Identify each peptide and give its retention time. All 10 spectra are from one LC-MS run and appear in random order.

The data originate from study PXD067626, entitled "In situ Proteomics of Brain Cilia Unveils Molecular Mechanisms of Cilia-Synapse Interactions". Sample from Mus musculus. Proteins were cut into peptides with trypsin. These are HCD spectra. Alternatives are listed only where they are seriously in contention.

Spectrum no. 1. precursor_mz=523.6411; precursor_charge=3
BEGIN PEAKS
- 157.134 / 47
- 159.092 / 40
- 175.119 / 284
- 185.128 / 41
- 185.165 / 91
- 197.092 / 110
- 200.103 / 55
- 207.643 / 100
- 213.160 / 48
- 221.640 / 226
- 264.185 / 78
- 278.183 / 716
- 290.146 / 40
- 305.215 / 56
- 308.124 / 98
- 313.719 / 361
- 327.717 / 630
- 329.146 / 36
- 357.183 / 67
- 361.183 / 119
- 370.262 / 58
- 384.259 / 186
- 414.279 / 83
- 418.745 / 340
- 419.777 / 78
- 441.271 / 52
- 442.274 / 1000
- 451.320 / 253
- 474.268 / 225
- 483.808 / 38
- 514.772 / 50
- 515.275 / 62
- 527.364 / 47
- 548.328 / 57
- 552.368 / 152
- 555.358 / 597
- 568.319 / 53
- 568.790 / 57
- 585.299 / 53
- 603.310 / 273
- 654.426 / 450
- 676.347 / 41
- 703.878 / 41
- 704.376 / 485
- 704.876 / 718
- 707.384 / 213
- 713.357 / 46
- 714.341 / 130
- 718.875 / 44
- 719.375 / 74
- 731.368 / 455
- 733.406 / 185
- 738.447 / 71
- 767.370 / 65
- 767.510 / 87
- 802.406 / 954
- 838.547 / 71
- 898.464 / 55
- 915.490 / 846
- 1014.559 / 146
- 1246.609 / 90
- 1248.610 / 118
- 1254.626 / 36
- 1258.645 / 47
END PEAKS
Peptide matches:
#1 [TMTpro]-HLVIAQELADR	99%
Annotated peaks:
* 442.274 = b1
* 802.406 = y7
* 915.490 = y8
* 278.183 = b2^2
* 327.717 = b3^2
* 555.358 = b2
* 731.368 = y6
* 654.426 = b3
* 175.119 = y1
* 603.310 = y5
* 221.640 = b1^2
* 474.268 = y4
* 384.259 = b4^2
* 1014.559 = y9
* 714.341 = y6-NH3
* 361.183 = y3
* 185.165 = int. LV-CO
* 767.510 = b4
* 414.279 = a1
* 419.777 = b5^2
* 838.547 = b5
* 357.183 = y6-H2O^2
* 548.328 = b7^2
* 305.215 = tag ion
* 898.464 = y8-NH3
* 200.103 = int. AQ
* 585.299 = y5-H2O
* 213.160 = int. LV
* 157.134 = int. IA-CO
* 527.364 = a2
* 713.357 = y6-H2O
* 185.128 = int. IA
* 290.146 = y2
* 483.808 = b6^2
* 329.146 = int. AQE
tR = 55.3 min

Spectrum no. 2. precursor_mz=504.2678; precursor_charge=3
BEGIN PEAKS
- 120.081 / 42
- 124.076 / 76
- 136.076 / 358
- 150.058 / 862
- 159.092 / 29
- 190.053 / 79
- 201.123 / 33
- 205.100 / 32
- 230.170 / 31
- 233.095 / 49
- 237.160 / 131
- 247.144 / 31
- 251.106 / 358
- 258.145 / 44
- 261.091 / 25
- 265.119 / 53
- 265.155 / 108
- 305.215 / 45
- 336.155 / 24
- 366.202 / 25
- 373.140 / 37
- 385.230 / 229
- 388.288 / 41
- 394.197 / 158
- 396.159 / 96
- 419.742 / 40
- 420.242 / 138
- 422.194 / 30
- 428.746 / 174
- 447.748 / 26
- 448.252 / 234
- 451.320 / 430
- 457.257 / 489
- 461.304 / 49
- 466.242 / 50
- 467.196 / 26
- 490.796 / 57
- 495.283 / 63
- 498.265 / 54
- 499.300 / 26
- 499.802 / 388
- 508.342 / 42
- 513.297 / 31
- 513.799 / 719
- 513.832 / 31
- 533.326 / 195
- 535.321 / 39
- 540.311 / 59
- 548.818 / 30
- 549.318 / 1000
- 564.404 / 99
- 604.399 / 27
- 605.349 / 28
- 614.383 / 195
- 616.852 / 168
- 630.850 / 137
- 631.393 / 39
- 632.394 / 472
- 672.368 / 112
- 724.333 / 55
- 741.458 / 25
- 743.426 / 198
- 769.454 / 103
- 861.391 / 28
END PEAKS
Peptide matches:
#1 [TMTpro]-DIVHSGLAYTM	99%
Annotated peaks:
* 549.318 = b8^2
* 150.058 = y1
* 513.799 = b7^2
* 457.257 = b6^2
* 632.394 = b3
* 136.076 = immonium Y
* 251.106 = y2
* 448.252 = b6-H2O^2
* 385.230 = b4^2
* 614.383 = b3-H2O
* 533.326 = b2
* 428.746 = b5^2
* 420.242 = b1
* 630.850 = b9^2
* 672.368 = b10-H2O^2
* 769.454 = b4
* 396.159 = y3-H2O
* 540.311 = b8-H2O^2
* 724.333 = y7-H2O
* 498.265 = precursor-H2O^3
* 265.119 = int. YT
* 233.095 = y2-H2O
* 305.215 = tag ion
* 258.145 = int. SGL
* 419.742 = b5-H2O^2
* 861.391 = y8-H2O
* 604.399 = a3
* 467.196 = y4-H2O
* 741.458 = a4
* 336.155 = int. AYT
tR = 63.6 min

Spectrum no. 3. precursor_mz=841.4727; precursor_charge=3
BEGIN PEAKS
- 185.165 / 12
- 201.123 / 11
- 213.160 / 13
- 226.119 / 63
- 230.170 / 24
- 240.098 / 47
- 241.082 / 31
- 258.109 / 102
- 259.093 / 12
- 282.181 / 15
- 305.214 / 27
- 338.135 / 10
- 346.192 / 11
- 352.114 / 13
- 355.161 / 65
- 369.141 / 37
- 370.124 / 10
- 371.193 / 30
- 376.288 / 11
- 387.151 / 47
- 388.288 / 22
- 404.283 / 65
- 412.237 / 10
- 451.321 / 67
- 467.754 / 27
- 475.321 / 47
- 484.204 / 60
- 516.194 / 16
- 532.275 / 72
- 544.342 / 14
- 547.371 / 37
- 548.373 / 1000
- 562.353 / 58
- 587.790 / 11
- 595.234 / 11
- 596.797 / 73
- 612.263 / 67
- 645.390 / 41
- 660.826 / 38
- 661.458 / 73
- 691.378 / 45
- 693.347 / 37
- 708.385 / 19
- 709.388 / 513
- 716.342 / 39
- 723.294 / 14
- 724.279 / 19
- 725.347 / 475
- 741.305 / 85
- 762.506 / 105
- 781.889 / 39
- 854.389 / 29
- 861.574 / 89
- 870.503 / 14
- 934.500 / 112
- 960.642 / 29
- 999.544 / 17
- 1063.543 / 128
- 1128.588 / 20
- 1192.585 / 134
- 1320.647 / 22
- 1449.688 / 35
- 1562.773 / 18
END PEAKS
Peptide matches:
#1 [TMTpro]-VASM[Oxidation]PQEEQELVVTIPK[TMTpro]	99%
Annotated peaks:
* 548.373 = y2
* 709.388 = b4
* 1192.585 = b8
* 1063.543 = b7
* 934.500 = b6
* 762.506 = y4
* 258.109 = int. QE
* 861.574 = y5
* 741.305 = int. PQEEQE
* 661.458 = y3
* 451.321 = y1
* 612.263 = int. PQEEQ
* 404.283 = b1
* 355.161 = int. PQE
* 226.119 = int. PQ
* 484.204 = int. PQEE
* 562.353 = b3
* 240.098 = int. QE-H2O
* 387.151 = int. QEE
* 475.321 = b2
* 691.378 = b4-H2O
* 645.390 = b4-CH4SO
* 369.141 = int. QEE-H2O
* 1449.688 = b10
* 241.082 = int. EE-H2O
* 371.193 = int. QEL
* 960.642 = y6
* 305.214 = tag ion
* 1320.647 = b9
* 1128.588 = b8-CH4SO
* 1562.773 = b11
* 999.544 = b7-CH4SO
* 516.194 = int. EEQE
* 544.342 = b3-H2O
* 870.503 = b6-CH4SO
* 213.160 = int. LV
* 259.093 = int. EE
* 185.165 = int. LV-CO
* 376.288 = a1
* 201.123 = int. VT
tR = 70.5 min

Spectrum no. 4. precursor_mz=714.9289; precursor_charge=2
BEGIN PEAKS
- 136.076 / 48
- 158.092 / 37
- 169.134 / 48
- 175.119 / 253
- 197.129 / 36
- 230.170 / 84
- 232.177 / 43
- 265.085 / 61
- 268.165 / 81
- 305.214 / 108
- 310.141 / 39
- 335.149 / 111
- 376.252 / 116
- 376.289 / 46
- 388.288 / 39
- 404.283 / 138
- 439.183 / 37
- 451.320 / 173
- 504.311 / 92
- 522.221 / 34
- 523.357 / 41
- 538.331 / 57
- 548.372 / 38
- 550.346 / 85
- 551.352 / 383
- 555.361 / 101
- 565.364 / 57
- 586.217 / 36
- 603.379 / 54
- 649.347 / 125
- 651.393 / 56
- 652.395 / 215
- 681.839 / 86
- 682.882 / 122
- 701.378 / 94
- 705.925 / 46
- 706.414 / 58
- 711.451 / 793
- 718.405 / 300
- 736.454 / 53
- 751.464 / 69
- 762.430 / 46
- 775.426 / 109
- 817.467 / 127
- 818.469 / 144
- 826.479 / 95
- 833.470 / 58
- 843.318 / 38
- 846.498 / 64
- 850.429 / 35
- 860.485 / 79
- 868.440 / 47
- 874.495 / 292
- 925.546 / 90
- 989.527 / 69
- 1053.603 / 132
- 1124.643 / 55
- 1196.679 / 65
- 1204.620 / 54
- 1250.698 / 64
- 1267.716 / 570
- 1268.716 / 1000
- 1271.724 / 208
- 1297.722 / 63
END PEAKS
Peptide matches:
#1 [TMTpro]-AQVDGVPVALR	99%
Annotated peaks:
* 711.451 = y7
* 718.405 = b4
* 874.495 = b6
* 175.119 = y1
* 1053.603 = y10
* 376.252 = b1
* 775.426 = b5
* 305.214 = tag ion
* 555.361 = y5
* 826.479 = y8
* 701.378 = b4-NH3
* 504.311 = b2
* 925.546 = y9
* 268.165 = int. PVA
* 846.498 = a6
* 706.414 = precursor-NH3^2
* 538.331 = y5-NH3
* 603.379 = b3
* 705.925 = precursor-H2O^2
* 158.092 = y1-NH3
tR = 51.5 min

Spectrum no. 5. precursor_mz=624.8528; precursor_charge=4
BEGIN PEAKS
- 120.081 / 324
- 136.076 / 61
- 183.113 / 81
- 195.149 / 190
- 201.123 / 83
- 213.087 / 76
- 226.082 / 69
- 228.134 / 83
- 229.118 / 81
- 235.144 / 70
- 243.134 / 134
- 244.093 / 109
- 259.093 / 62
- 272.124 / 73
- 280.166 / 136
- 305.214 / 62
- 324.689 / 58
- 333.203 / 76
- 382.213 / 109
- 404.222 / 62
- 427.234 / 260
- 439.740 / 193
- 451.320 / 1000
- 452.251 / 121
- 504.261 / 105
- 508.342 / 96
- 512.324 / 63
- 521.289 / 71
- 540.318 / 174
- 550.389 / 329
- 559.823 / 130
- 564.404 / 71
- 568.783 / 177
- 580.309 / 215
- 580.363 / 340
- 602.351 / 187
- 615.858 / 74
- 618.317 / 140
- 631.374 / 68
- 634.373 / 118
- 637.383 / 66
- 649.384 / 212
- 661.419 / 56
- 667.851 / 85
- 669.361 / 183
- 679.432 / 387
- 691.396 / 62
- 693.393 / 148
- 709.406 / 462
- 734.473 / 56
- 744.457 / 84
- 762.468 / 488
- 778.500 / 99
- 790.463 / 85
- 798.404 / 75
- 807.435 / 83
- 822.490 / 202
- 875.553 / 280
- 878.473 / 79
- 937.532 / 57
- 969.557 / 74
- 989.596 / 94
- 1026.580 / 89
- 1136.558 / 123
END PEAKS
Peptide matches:
#1 [TMTpro]-M[Oxidation]QINAEEVVVGDLVEVK[TMTpro]	99%
Annotated peaks:
* 451.320 = y1
* 679.432 = y3
* 550.389 = y2
* 580.309 = b2
* 693.393 = b3
* 1136.558 = b7
* 452.251 = b1
* 778.500 = y4
* 807.435 = b4
* 878.473 = b5
* 272.124 = int. VGD
* 305.214 = tag ion
* 661.419 = y3-H2O
tR = 78.0 min

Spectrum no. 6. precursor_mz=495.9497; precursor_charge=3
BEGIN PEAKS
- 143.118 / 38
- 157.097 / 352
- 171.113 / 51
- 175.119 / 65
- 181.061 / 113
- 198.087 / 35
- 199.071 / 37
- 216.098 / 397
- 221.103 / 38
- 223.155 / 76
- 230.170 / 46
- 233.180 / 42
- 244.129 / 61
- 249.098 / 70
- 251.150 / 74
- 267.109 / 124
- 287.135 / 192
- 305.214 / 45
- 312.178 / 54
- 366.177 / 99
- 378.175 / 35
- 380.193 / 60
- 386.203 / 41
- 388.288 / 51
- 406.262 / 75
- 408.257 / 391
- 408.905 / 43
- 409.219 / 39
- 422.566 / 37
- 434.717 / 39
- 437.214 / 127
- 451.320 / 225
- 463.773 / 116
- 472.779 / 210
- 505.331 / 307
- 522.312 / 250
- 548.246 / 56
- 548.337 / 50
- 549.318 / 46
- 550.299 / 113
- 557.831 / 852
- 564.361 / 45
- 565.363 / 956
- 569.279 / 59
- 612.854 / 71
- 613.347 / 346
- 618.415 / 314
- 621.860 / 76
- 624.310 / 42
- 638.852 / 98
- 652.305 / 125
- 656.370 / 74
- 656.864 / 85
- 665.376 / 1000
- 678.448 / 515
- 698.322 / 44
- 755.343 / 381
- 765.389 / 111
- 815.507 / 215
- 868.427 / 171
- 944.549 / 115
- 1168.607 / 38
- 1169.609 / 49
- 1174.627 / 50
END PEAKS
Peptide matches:
#1 [TMTpro]-TVIIGEQEHR	99%
Annotated peaks:
* 755.343 = y6
* 618.415 = b3
* 505.331 = b2
* 868.427 = y7
* 406.262 = b1
* 656.370 = b9^2
* 175.119 = y1
* 569.279 = y4
* 312.178 = y2
* 305.214 = tag ion
* 698.322 = y5
* 434.717 = y7^2
* 378.175 = y6^2
tR = 23.9 min

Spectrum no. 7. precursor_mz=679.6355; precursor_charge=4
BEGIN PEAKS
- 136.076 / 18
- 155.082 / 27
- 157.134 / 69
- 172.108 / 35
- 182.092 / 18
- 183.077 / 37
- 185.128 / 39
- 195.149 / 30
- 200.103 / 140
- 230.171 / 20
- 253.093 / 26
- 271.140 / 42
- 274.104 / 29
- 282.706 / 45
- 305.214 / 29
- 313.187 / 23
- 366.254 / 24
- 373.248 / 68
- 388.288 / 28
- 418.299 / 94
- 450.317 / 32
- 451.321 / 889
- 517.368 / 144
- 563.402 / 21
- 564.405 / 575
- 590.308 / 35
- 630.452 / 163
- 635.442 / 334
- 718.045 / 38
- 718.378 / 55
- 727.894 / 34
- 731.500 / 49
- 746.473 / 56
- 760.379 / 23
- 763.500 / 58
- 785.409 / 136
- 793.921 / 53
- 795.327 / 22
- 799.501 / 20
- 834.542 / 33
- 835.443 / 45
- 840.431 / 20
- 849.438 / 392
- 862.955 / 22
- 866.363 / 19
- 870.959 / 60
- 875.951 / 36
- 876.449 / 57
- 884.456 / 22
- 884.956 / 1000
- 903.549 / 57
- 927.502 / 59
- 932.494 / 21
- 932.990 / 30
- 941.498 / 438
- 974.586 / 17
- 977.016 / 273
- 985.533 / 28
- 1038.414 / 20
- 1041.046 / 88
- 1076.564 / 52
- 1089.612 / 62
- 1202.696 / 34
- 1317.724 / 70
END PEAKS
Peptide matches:
#1 [TMTpro]-IVITGDADIDHDQALAQAIK[TMTpro]	99%
Annotated peaks:
* 884.956 = b14^2
* 451.321 = y1
* 564.405 = y2
* 941.498 = b15^2
* 849.438 = b13^2
* 635.442 = y3
* 977.016 = b16^2
* 630.452 = b3
* 517.368 = b2
* 200.103 = int. QA
* 785.409 = b12^2
* 418.299 = b1
* 1041.046 = b17^2
* 1317.724 = b10
* 157.134 = int. AL-CO
* 1089.612 = b8
* 763.500 = y4
* 903.549 = b6
* 876.449 = b14-NH3^2
* 746.473 = y4-NH3
* 1076.564 = b18^2
* 731.500 = b4
* 282.706 = y2^2
* 271.140 = int. AQA
* 185.128 = int. AL
* 875.951 = b14-H2O^2
* 172.108 = int. QA-CO
* 727.894 = b11^2
* 1202.696 = b9
* 834.542 = y5
* 932.990 = b15-NH3^2
* 274.104 = int. TGD
* 305.214 = tag ion
* 253.093 = int. DH
* 313.187 = int. QAL
* 862.955 = y13-NH3^2
* 932.494 = b15-H2O^2
* 840.431 = b13-H2O^2
* 974.586 = b7
tR = 72.5 min

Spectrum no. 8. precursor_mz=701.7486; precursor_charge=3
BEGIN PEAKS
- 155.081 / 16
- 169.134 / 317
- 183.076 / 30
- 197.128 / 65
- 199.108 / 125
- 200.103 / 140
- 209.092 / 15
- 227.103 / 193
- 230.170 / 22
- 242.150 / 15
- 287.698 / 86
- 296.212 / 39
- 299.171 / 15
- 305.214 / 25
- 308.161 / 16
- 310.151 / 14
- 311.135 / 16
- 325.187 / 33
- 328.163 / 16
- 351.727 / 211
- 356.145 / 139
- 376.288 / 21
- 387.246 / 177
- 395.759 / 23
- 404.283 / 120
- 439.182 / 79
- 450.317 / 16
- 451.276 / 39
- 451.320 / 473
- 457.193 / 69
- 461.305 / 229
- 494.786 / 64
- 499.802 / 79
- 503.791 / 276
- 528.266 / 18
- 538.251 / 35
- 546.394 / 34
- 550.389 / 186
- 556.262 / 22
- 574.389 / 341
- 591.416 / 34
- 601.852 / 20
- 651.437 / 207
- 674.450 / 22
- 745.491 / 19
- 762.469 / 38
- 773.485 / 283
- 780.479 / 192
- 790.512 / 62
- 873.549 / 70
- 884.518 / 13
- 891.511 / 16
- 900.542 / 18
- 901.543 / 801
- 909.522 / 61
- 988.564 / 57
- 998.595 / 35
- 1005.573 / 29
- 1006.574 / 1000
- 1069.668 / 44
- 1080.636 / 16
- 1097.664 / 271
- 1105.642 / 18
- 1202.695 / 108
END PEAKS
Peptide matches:
#1 [TMTpro]-VGLQAQPVPEETVK[TMTpro]	99%
Annotated peaks:
* 1006.574 = y6
* 901.543 = b6
* 451.320 = y1
* 574.389 = b3
* 169.134 = int. PV-CO
* 773.485 = b5
* 503.791 = y6^2
* 1097.664 = b8
* 461.305 = b2
* 651.437 = y3
* 227.103 = int. PE
* 780.479 = y4
* 550.389 = y2
* 200.103 = int. QA
* 356.145 = int. PEE
* 199.108 = int. PE-CO
* 404.283 = b1
* 1202.695 = y8
* 873.549 = a6
* 457.193 = int. PEET
* 197.128 = int. PV
* 494.786 = y6-H2O^2
* 909.522 = y5
* 988.564 = y6-H2O
* 1069.668 = a8
* 762.469 = y4-H2O
* 998.595 = b7
* 546.394 = a3
* 325.187 = int. QPV
* 305.214 = tag ion
* 556.262 = int. PEETV
* 376.288 = a1
* 601.852 = y8^2
* 745.491 = a5
* 1105.642 = y7
* 328.163 = int. QAQ
* 1080.636 = b8-NH3
* 891.511 = y5-H2O
* 209.092 = int. PE-H2O
* 299.171 = int. GLQ
* 242.150 = int. LQ
* 884.518 = b6-NH3
tR = 56.2 min

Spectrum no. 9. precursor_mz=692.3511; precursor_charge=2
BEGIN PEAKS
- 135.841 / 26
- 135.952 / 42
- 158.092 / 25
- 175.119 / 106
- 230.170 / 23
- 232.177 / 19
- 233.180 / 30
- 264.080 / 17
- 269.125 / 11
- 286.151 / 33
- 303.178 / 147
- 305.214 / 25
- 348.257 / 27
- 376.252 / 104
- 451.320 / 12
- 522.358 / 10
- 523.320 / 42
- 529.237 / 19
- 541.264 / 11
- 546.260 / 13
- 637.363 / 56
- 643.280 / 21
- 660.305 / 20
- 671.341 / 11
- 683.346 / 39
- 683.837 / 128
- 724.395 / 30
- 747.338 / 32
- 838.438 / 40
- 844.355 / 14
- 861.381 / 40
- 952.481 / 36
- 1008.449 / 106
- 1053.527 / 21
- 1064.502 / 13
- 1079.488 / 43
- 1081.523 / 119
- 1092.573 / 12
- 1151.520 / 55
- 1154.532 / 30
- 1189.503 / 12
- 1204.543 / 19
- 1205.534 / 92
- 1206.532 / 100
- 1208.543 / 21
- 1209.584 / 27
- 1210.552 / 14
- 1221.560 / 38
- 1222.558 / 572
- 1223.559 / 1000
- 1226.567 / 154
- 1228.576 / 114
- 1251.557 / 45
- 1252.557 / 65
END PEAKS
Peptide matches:
#1 [TMTpro]-AFNSNNEQR	99%
Annotated peaks:
* 303.178 = y2
* 683.837 = precursor-NH3^2
* 1081.523 = b7
* 1008.449 = y8
* 175.119 = y1
* 376.252 = b1
* 637.363 = b3
* 523.320 = b2
* 838.438 = b5
* 861.381 = y7
* 683.346 = precursor-H2O^2
* 952.481 = b6
* 286.151 = y2-NH3
* 747.338 = y6
* 724.395 = b4
* 1209.584 = b8
* 348.257 = a1
* 158.092 = y1-NH3
* 305.214 = tag ion
* 643.280 = y5-NH3
* 1053.527 = a7
* 660.305 = y5
* 529.237 = y4-NH3
* 844.355 = y7-NH3
* 1064.502 = b7-NH3
* 546.260 = y4
tR = 13.4 min

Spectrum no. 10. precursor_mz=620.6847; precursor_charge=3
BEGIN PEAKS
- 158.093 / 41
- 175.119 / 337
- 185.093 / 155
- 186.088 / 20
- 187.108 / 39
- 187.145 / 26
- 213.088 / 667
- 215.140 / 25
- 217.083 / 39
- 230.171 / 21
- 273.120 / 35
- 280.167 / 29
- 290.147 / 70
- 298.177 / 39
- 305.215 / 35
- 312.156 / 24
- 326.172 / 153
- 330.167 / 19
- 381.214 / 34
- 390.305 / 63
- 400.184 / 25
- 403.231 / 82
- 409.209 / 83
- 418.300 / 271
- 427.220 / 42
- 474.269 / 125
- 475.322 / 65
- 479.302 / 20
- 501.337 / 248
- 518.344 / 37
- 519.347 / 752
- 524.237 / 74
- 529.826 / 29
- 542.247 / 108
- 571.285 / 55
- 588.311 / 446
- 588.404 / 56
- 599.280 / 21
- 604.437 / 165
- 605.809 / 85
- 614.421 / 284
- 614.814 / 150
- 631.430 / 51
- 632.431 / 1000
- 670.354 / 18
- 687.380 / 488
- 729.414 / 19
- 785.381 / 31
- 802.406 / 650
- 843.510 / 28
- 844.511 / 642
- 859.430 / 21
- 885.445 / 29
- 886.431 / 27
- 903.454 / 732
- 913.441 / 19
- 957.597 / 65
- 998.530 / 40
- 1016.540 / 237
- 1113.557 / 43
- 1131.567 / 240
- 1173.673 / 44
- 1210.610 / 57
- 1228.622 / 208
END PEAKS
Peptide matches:
#1 [TMTpro]-ITIPDLTDVNAIDR	99%
Annotated peaks:
* 632.431 = b3
* 519.347 = b2
* 903.454 = y8
* 213.088 = int. PD
* 802.406 = y7
* 844.511 = b5
* 687.380 = y6
* 588.311 = y5
* 175.119 = y1
* 614.421 = b3-H2O
* 418.300 = b1
* 501.337 = b2-H2O
* 1131.567 = y10
* 1016.540 = y9
* 1228.622 = y11
* 604.437 = a3
* 185.093 = int. PD-CO
* 326.172 = int. IPD
* 614.814 = y11^2
* 474.269 = y4
* 542.247 = int. PDLTD
* 605.809 = y11-H2O^2
* 403.231 = y3
* 290.147 = y2
* 957.597 = b6
* 390.305 = a1
* 1210.610 = y11-H2O
* 571.285 = y5-NH3
* 1173.673 = b8
* 1113.557 = y10-H2O
* 427.220 = int. TIPD
* 158.093 = y1-NH3
* 998.530 = y9-H2O
* 217.083 = int. TD
* 305.215 = tag ion
* 273.120 = y2-NH3
* 785.381 = y7-NH3
* 885.445 = y8-H2O
* 886.431 = y8-NH3
* 187.145 = int. TI-CO
* 400.184 = int. DVNA
* 215.140 = int. TI
* 312.156 = int. DLT-H2O
* 186.088 = int. NA
* 330.167 = int. DLT
* 670.354 = y6-NH3
tR = 76.9 min